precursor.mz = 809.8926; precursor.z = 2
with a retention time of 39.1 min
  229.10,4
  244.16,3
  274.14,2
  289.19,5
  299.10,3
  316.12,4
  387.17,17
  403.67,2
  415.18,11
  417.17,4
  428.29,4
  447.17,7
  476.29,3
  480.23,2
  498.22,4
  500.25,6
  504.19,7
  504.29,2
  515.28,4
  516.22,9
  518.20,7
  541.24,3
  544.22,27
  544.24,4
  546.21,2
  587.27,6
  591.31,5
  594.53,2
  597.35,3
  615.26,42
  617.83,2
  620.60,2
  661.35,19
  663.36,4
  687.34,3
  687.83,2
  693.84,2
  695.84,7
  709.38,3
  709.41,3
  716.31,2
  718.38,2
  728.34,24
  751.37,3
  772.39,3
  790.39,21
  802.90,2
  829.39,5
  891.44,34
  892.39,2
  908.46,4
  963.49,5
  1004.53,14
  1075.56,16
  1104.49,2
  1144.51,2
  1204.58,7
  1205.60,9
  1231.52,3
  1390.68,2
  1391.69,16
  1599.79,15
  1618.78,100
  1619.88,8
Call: PMWEALTEADSVAAK (0.99)
PTMs: none; Elemental formula: C71H111N17O24S; Error: -0.1 ppm; Explained intensity: 69%; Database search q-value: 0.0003; From protein: N-succinylglutamate 5-semialdehyde dehydrogenase 1 (astD1, Q9AAL5); Location: 79-93; Measured neutral mass: 1617.771 Da
Assignments:
229.10 b2
289.19 y3
387.17 int(WEA)
415.18 b3
516.22 a4
518.20 int(MWEA)
544.22 b4
615.26 b5
661.35 y7
687.34 y13-NH3²⁺
695.84 y13²⁺
728.34 b6
772.39 y8-H2O
790.39 y8
829.39 b7
891.44 y9
1004.53 y10
1075.56 y11
1144.51 b10
1204.58 y12
1231.52 b11
1390.68 y13
1618.78 precursor

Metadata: The sample was prepared from Caulobacter vibrioides NA1000. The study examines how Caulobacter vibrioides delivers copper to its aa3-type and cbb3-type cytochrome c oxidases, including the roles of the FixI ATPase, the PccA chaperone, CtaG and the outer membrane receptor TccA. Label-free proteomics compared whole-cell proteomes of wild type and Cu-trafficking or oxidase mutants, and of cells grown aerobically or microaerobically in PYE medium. Conditions of this sample: strain: NA1000; material: whole cells. Proteolytic enzyme: trypsin. The measurements were made on timsTOF Pro.